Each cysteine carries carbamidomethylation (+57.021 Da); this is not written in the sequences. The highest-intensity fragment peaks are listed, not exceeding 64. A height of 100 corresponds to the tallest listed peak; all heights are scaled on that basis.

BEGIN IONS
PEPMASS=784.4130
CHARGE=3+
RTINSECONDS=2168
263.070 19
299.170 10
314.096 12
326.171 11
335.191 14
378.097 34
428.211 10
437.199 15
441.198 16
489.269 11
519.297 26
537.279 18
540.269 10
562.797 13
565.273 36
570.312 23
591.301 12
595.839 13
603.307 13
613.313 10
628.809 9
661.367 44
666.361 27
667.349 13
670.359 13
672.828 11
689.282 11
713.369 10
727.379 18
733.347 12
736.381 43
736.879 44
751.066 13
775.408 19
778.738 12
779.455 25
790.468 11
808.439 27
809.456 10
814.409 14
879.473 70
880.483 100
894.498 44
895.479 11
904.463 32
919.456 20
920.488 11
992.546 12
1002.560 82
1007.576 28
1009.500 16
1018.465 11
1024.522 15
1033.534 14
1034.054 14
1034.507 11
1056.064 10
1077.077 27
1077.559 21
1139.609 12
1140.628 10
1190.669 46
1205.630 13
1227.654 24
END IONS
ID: TPSLRPVEPM(ox)GYLDFLALTSK - near certain, 99%
Modifications: oxidation on M10
Molecular formula: C107H171N25O32S
Calculated monoisotopic mass: 2350.2243 Da
Cleavages seen: 10 of 20
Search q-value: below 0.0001
Measured neutral mass: 2350.217 Da
Order taken from the database: T1-P2, L4-E8, F15-L18, T19-K21
Peaks accounted for: 326.171 int PVE; 335.191 y(3); 489.269 b(9)^2; 562.797 b(10)^2; 591.301 b(11)^2; 672.828 b(12)^2; 727.379 y(13)-18^2; 736.381 y(13)^2; 736.879 y(13)^2+i; 778.738 prec-17^3; 779.455 y(7); 880.483 b(8); 894.498 y(8); 1007.576 y(9); 1033.534 y(18)^2; 1077.077 y(19)^2; 1227.654 y(11)

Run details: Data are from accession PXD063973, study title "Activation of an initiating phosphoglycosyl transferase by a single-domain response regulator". This sample is of Myxococcus xanthus DK 1622 origin. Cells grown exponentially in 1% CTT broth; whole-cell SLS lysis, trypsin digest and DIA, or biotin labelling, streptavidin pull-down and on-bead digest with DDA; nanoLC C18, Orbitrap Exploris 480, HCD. Experimental condition: strain: DK1622 background; material: cells. Peptides were generated by digestion with trypsin. The measurements used Orbitrap Exploris 480 as the mass spectrometer and HCD for fragmentation.